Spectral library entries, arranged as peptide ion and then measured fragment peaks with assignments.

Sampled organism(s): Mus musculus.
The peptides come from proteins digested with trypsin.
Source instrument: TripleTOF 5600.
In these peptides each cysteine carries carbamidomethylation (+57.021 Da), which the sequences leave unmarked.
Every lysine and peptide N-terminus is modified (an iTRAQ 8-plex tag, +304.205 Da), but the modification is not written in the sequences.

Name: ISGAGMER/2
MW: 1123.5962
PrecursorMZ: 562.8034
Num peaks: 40
141.093 5
143.102 5
145.108 6
158.081 14
158.089 5 y1-NH3+
160.088 76
162.094 20
163.110 6
166.101 10
175.117 15 y1+
201.182 15
219.197 5
297.205 8
305.216 5
418.291 13 b1+
492.232 5 y4+
620.285 11 y6+
633.389 5 b4+
690.401 7 b5+
690.427 5
707.314 31 y7+
707.343 10
708.299 8
802.396 6
820.388 38
820.417 8
820.438 8
821.377 8
821.431 12
906.411 7
906.451 6
950.511 5
964.523 8
967.522 5
978.505 6
980.493 11
980.523 7
982.510 9
982.534 5
1124.601 100 parent+
P(correct): 98%

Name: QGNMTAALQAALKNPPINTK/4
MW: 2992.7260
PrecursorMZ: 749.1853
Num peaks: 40
110.070 25
136.076 14
141.091 14
141.100 12
143.100 25
145.098 31
147.108 15
160.086 32
183.146 13
201.182 70
203.183 22
219.191 43
221.196 22
242.146 14 internal-LQ
305.211 25 intact tag
323.215 25
433.268 37 b1+
451.313 44 y1+
461.304 14
552.361 16 y2+
604.330 36 b3+
707.370 13
735.374 24 b4+
802.507 12
818.409 21
818.415 16 b5-H2O+
836.413 14 b5+
876.541 21 y5+
889.437 26 b6-H2O+
907.456 41 b6+
950.496 13 a7+
973.592 20
973.597 55 y6+
978.498 100 b7+
1011.085 12 b14++
1087.636 14 y7+
1091.559 14
1091.594 18 b8+
1290.680 18 b10+
1632.015 18
P(correct): 99%